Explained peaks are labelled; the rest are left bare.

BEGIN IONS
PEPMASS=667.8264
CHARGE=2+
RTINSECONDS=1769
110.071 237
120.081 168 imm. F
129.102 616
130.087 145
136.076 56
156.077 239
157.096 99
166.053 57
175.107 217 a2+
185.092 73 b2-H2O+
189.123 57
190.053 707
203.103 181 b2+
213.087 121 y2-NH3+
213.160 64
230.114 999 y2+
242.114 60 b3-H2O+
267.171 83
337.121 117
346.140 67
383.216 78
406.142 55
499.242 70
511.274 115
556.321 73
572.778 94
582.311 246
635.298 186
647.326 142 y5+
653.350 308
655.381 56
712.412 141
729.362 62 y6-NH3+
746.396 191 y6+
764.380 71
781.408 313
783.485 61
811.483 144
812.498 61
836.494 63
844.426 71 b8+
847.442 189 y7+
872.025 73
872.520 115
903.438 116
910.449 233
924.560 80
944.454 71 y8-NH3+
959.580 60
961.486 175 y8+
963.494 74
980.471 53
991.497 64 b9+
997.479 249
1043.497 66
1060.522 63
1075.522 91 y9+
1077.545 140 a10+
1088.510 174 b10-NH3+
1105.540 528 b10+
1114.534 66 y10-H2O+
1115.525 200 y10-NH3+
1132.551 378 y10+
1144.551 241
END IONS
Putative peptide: TTGNNTVRFNPN
Conf.: very strong
Modifications: none | Precursor mass error: +0.6 ppm | Explained intensity: 42% | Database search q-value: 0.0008 | Order not fixed by the main ion series: P11-N12

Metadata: Organisms in this study: Escherichia coli and Homo sapiens. Sample conditions: strain: A549; material: cells. No protease was added before measurement. Instrument = Orbitrap Exploris 480; fragmentation = HCD.